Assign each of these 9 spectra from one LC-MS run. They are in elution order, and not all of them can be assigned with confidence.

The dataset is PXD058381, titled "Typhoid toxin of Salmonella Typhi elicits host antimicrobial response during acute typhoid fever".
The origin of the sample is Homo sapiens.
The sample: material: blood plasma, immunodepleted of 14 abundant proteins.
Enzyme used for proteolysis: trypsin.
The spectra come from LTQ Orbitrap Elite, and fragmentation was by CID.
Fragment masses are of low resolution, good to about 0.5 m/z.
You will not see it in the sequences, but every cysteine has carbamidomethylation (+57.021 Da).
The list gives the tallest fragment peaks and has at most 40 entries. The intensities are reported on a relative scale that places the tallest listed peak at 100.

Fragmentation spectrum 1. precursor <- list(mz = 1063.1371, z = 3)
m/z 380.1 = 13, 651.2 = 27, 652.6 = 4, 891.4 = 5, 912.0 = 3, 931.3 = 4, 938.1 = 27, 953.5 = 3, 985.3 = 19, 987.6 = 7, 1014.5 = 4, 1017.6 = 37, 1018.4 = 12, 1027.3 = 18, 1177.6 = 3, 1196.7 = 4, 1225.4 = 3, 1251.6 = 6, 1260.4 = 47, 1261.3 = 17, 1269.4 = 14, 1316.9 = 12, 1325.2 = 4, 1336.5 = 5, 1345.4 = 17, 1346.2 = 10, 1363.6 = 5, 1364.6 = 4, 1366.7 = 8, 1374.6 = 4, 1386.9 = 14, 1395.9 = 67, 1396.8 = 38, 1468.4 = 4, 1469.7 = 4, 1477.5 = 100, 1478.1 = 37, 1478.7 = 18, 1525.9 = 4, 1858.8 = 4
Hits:
- HPYTGPSCSQVVPVCRPNPCQN(deam)GATCSR 40%
Measured neutral mass: 3186.389 Da
Assignments: y6 651.2, y16++ 938.1, y23++ 1316.9, y25++ +TG 1395.9, y26++ +Y 1477.5, y26+++ 985.3, y27++ +P 1525.9, y27+++ 1017.6, b22++ 1269.4, y25-H2O++ 1386.9, b3-H2O 380.1, b11-H2O 1196.7, b22-H2O++ 1260.4, b25-H2O++ 1374.6, y24++ or y12-NH3 1345.4

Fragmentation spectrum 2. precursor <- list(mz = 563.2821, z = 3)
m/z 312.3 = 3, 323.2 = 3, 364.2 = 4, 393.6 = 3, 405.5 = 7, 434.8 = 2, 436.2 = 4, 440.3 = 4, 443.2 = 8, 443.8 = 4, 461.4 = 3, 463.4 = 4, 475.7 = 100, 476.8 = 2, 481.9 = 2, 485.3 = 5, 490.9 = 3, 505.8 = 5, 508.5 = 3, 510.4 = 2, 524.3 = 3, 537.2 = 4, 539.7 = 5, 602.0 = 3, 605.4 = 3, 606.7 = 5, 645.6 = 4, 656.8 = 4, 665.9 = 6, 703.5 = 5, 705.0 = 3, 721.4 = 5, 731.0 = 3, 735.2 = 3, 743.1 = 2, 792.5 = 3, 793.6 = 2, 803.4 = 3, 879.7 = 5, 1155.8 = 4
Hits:
- (fo)-LSEKHEGSFIQGAEK 35%
Measured neutral mass: 1686.824 Da
Assignments: y7 792.5, y11++ 602.0, y12++ +K 665.9

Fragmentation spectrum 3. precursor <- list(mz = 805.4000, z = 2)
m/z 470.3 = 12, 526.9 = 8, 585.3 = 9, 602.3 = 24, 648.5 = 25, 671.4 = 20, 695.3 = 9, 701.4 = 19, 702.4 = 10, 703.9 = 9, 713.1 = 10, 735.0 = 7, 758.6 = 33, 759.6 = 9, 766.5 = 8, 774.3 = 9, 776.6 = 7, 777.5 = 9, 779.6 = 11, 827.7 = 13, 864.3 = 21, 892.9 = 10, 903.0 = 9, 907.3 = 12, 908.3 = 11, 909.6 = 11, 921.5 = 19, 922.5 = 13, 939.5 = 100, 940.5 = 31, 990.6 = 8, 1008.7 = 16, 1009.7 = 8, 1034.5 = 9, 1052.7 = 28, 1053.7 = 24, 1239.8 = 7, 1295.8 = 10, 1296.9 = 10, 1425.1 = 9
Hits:
- GKEGWIHTVCIN(-nh3)GR 70%
Measured neutral mass: 1608.785 Da
Assignments: y5 602.3, y6 +V 701.4, y8 +HT 939.5, y8++ 470.3, y9 +I 1052.7, y9++ 526.9, y11 +GW 1295.8, y11++ 648.5, y12++ +E 713.1, b6 671.4, b8 +HT 909.6, b9 +V 1008.7, y8-H2O 921.5, b9-H2O 990.6, y6 13C 702.4, y8 13C 940.5, b9 13C 1009.7, y9 13C 1053.7

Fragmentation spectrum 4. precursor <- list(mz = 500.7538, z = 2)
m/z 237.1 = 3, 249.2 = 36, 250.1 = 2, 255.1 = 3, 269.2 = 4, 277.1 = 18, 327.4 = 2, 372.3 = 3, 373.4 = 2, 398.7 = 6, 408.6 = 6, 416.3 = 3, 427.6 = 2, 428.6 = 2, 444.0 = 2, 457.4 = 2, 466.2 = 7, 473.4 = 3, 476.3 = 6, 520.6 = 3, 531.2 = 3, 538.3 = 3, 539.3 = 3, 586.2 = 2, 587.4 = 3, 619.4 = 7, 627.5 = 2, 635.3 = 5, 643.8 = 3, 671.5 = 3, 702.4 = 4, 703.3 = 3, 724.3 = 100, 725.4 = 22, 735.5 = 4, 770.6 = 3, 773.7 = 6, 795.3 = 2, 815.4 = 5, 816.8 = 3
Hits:
- LYPTYS(fo)TK 30%
- LYPTYST(fo)K 20%
- LYPTYSTK(fo) 15%
- LYPT(fo)YSTK 5%
Measured neutral mass: 999.493 Da
Assignments (top candidate): y6 724.3, b2 +LY 277.1, b4-H2O 457.4, a2 249.2, y6 13C 725.4

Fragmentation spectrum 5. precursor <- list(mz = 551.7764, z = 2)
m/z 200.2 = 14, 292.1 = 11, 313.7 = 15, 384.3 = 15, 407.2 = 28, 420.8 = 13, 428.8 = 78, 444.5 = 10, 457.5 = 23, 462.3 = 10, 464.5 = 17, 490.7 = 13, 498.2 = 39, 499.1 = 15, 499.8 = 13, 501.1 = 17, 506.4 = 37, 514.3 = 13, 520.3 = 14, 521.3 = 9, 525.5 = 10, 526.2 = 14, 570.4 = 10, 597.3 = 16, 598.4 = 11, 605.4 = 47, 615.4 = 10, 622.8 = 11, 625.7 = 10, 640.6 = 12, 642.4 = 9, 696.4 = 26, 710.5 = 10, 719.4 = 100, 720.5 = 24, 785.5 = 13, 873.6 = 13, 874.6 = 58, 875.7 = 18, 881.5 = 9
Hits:
- (fo)-FAHNVVTMR 85%
Modified residues: formylation on the N-terminus | Chemical formula: C48H75N15O13S | Precursor error: -0.6 ppm | Explained intensity: 53% | Organism: Homo sapiens | Measured neutral mass: 1101.538 Da
Assignments: y3 +TMR 407.2, y4 +V 506.4, y5 +V 605.4, y6 +N 719.4, y7++ +H 428.8, y8++ +A 464.5, b3 +(fo)-FAH 384.3, b4 +N 498.2, b5 +V 597.3, b6 +V 696.4, b4 13C 499.1, y6 13C 720.5

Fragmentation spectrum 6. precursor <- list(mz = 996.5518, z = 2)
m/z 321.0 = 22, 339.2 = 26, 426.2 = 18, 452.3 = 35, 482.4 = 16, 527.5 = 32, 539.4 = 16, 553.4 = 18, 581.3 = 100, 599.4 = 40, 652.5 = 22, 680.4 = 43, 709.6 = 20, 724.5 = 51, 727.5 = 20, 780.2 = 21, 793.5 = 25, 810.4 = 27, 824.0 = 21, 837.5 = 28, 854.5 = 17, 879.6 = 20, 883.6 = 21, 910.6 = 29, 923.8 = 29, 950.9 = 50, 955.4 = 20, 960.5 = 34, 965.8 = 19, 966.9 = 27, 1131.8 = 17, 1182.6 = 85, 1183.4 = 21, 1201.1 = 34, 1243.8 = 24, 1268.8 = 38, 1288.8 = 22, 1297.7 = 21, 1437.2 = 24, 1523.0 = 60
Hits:
- (fo)-ANAGKPKDPTFIPAPIQAK 40%
Measured neutral mass: 1991.089 Da
Assignments: y7 724.5, y8 +I 837.5, y11 +PTF 1182.6, y12 +D 1297.7, y14 +PK 1523.0, y16++ +GK 854.5, b8 810.4, b12 1268.8, b16++ 824.0, b18++ +QA 923.8, b5-H2O 452.3, b8-NH3 793.5, a6 or y5-NH3 539.4, y11 13C 1183.4

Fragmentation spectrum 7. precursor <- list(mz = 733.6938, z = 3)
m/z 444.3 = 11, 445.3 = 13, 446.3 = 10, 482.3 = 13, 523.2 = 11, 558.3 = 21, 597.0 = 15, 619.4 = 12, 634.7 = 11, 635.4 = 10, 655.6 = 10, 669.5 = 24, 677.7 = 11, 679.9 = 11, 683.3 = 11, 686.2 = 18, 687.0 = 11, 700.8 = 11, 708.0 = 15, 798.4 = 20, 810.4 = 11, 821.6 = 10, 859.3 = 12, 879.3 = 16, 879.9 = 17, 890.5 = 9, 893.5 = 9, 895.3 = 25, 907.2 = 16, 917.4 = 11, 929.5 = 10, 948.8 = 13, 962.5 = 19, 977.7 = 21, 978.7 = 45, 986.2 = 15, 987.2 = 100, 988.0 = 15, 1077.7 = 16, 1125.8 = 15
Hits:
- LIS(fo)VDTEHSNIYLQNGPDR 50%
- (fo)-LISVDTEHSNIYLQNGPDR 35%
- LISVDTEHS(fo)NIYLQNGPDR 5%
Organism: Homo sapiens | Measured neutral mass: 2198.060 Da
Assignments (top candidate): y4 444.3, y5 +N 558.3, y6 +Q 686.2, y8 +YL 962.5, y15++ 879.9, y16++ +V 929.5, y17++ +S(fo) 987.2, b11++ 619.4, b12++ +Y 700.8, b14++ +LQ 821.6, b16++ +NG 907.2

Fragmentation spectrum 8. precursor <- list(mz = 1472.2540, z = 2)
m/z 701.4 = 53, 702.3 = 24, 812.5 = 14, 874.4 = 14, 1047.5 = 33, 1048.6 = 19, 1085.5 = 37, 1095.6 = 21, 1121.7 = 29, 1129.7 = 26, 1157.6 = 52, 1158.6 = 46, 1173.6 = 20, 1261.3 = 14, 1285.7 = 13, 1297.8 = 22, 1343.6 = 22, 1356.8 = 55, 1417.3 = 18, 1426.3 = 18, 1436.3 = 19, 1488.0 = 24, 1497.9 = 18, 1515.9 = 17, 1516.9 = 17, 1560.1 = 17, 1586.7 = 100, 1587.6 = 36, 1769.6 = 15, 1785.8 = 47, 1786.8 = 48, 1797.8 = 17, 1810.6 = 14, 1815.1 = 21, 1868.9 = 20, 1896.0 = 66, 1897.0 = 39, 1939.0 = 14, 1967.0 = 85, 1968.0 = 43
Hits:
- SVLRPSQFGGQPCTAPLVAFQPCIPSK via the M+1 peak 50%
Measured neutral mass: 2942.493 Da (M+1 peak)
Assignments: y6 701.4, y9 +AFQ 1047.5, y12 +PLV 1356.8, y16 1785.8, b11 1157.6, b14 +PCT 1515.9, b15 +A 1586.7, b18 +PLV 1896.0, b19 +A 1967.0, b21++ +FQ 1121.7, a11 1129.7, y6 13C 702.3, y9 13C 1048.6, b11 13C 1158.6, b14 13C 1516.9, b15 13C 1587.6, y16 13C 1786.8, b18 13C 1897.0, b19 13C 1968.0

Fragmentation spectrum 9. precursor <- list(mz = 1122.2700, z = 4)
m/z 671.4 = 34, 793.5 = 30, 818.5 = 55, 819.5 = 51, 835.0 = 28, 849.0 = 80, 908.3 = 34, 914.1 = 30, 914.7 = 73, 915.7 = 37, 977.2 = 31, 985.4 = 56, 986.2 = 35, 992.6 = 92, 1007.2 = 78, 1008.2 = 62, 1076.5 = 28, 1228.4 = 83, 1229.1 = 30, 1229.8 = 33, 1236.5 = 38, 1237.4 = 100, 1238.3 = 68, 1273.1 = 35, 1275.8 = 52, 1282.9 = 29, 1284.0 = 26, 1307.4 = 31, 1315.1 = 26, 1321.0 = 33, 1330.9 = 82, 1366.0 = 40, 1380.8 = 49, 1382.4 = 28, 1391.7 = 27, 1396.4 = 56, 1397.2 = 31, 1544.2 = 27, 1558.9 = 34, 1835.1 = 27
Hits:
- RDTANLFPQTSLTLHMWPDTEGTFN(deam)VECLTTDHYTGGMK 35%
- RDTANLFPQ(deam)TSLTLHMWPDTEGTFNVECLTTDHYTGGMK 15%
- RDTANLFPQTSLTLHMWPDTEGTFNVECLTTDHYTGGMK via the M+1 peak 15%
Measured neutral mass: 4485.051 Da
Assignments (top candidate): y7 793.5, y8 +D 908.3, y22++ 1237.4, y23++ +W 1330.9, y24++ +M 1396.4, y32++ 1835.1, b6 671.4, b7 +F 818.5, b14 1558.9, b16++ +HM 914.1, b17++ +W 1007.2, b21++ 1228.4, b23++ +GT 1307.4, b24++ +F 1380.8